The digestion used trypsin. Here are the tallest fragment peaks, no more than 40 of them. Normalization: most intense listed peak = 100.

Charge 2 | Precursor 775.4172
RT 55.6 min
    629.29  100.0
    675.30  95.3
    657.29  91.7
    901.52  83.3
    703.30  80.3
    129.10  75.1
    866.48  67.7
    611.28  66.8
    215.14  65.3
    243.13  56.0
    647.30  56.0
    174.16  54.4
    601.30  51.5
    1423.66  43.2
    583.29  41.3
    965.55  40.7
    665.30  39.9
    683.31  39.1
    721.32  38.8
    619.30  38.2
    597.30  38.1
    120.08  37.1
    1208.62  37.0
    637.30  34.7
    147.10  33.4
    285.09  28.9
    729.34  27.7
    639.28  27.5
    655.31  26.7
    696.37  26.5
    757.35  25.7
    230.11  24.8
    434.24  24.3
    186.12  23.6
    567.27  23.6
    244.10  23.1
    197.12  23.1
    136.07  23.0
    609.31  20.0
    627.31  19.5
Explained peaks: 434.24 = y3; 597.30 = y4; 696.37 = y5; 866.48 = y7; 965.55 = y8; 1208.62 = y10; 243.13 = b2; 567.27 = b5-H2O; 215.14 = a2; 136.07 = imm. Y
Proposed sequence: ELVNEVGLVYTWK
Confidence in the match: 99%
Modified residues: none | Mass error: +0.7 ppm | Explained intensity: 23%